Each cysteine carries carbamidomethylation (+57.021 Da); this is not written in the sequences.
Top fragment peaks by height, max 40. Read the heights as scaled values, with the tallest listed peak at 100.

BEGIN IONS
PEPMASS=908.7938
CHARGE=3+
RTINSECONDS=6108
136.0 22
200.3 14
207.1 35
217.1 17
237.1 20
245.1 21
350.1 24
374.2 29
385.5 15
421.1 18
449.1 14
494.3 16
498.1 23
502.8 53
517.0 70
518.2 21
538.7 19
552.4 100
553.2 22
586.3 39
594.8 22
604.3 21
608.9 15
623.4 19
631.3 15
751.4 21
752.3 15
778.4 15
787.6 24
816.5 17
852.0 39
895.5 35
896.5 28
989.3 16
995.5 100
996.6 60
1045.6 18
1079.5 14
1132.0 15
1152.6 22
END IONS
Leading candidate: AYDVHPLVHALLDEGVPFEEFQAK (highly likely)
PTMs: none
Molecular formula: C127H186N30O37
Share of listed intensity explained: 54%
Backbone bonds with an ion: 10 of 23
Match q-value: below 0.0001
Protein's organism: Mycolicibacterium smegmatis
Order taken from the database: A1-D3, P6-V8, L12-E14, G15-V16, P17-F18, E19-K24
Assigned peaks: {"Y immonium": 136.0, "a_2": 207.1, "b_2-H2O": 217.1, "b_3": 350.1, "b_4": 449.1, "b_9^2": 517.0, "b_10^2": 552.4, "b_5": 586.3, "y_5-H2O": 604.3, "b_11^2": 608.9, "y_6": 751.4, "b_7-H2O or b_14-H2O^2": 778.4, "b_14^2": 787.6, "b_8": 895.5, "y_8": 995.5, "y_8 iso1": 996.6}

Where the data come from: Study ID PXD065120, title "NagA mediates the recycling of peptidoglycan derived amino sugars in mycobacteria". Biological source: Mycolicibacterium smegmatis. The sample: material: whole cells; medium: Middlebrook 7H9; time: mid-exponential phase (OD600 0.8); genotype: wild type. The enzyme used for digestion was trypsin. Instrument for these spectra: Orbitrap Fusion. Fragment masses are of low resolution, good to about 0.5 m/z.